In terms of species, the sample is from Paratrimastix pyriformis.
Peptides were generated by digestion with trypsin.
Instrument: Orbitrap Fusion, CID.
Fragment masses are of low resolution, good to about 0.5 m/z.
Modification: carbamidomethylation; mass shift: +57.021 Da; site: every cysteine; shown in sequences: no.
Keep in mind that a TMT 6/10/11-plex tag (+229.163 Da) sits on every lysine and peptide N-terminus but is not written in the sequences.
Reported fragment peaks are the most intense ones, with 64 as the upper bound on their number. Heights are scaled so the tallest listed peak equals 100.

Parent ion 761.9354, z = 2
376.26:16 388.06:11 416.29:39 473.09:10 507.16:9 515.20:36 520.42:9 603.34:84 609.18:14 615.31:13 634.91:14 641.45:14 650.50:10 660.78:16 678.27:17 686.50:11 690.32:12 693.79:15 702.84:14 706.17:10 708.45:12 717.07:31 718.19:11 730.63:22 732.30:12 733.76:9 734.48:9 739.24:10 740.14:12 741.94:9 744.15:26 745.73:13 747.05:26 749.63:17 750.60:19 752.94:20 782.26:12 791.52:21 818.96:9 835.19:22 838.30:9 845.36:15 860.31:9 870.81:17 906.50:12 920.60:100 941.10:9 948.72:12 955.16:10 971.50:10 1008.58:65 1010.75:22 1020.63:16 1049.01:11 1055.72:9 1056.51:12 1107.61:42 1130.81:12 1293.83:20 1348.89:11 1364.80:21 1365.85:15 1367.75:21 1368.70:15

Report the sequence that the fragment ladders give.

For precursor m/z 761.9354 and charge 2+: neutral mass 1521.856 Da.

Starting from water plus a proton (19.018), the y series reads from the C-terminus:
y ion 603.34: +584.32 = residues not identified by this step
y ion 732.30: +128.96 = E
y ion 845.36: +113.06 = L/I
y ion 1008.58: +163.22 = Y
y ion 1107.61: +99.03 = V
Gap from the last y ion to MH+: 415.25 = W with the terminal +229.16

b ladder as read from the N-terminus, with a proton (1.007) as the base:
b1 416.29: +415.28 = W with the terminal +229.16
b2 515.20: +98.91 = V
b3 678.27: +163.07 = Y
b4 791.52: +113.25 = L/I
b5 920.60: +129.08 = E
b ion 1348.89: +428.29 = tentatively A + K(+229.16), order unknown
End of the b ladder to MH+ - H2O: 155.96 = R

Sequence with mass gaps: WVYLE{428.29}R. I and L are not distinguished.

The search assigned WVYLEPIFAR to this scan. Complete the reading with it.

Gap 428.29 -> PIFA (428.242)
The peptide's calculated mass is 1521.855 Da.

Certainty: 99%
Fragment assignments:
376.26 → y3-NH3
416.29 → b1
515.20 → b2
603.34 → y5
678.27 → b3
732.30 → y6
752.94 → parent-H2O 2+
791.52 → b4
845.36 → y7
920.60 → b5
1008.58 → y8
1107.61 → y9
1348.89 → b9